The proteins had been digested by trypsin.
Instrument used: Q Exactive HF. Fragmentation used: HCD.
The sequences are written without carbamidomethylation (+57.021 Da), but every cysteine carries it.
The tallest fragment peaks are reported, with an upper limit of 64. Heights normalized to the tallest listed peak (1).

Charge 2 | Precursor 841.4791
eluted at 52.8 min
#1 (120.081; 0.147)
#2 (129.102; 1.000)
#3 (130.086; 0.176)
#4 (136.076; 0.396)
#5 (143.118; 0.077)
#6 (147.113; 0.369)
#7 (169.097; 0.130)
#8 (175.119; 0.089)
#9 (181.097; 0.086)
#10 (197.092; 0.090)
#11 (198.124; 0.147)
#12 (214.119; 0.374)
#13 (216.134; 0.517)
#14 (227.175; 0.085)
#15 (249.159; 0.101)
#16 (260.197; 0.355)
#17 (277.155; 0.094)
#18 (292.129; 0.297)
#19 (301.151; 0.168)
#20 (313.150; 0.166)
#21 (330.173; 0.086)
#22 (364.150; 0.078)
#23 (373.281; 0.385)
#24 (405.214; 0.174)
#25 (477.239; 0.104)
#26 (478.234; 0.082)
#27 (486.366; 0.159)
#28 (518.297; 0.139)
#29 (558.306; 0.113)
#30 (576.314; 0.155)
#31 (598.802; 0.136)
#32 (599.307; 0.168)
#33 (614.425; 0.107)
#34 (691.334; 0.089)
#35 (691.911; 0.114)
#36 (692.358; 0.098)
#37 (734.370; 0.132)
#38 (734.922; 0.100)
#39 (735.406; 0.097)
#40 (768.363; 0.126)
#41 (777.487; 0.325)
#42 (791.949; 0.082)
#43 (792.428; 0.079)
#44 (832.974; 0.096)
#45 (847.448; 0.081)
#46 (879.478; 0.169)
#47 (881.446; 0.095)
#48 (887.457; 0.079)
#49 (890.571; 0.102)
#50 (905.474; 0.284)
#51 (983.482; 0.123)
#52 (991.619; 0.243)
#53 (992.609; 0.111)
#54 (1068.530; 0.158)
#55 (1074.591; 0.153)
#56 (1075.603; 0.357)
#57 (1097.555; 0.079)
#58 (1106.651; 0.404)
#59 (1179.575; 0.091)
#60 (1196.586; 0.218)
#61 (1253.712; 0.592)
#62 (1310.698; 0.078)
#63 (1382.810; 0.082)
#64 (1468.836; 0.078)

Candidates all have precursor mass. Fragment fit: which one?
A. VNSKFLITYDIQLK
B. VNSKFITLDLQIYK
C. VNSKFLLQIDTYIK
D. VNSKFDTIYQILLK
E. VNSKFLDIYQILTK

D, peptide VNSKFDTIYQILLK. Compare the matched b and y ions: 10 for A, 9 for B, 10 for C, 21 for D and 9 for E.

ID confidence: firm, 99%
What each peak is: 120.081 immonium F, 129.102 y1-18, 130.086 y1-17, 136.076 immonium Y, 147.113 y1, 197.092 b2-17, 198.124 int(SK-18), 214.119 b2, 216.134 int(SK), 227.175 int(IL), 249.159 int(IY-28), 260.197 y2, 277.155 int(IY), 292.129 int(YQ), 301.151 b3, 364.150 int(FDT), 373.281 y3, 405.214 int(IYQ), 486.366 y4, 518.297 int(IYQI), 558.306 b5-18, 576.314 b5, 598.802 b10^2, 599.307 b10^2 isotope, 614.425 y5, 691.334 b6, 734.922 y12^2, 777.487 y6, 791.949 y13^2, 832.974 precursor-17^2, 887.457 b8-18, 890.571 y7, 905.474 b8, 991.619 y8, 1068.530 b9, 1106.651 y9, 1179.575 b10-17, 1196.586 b10, 1253.712 y10, 1468.836 y12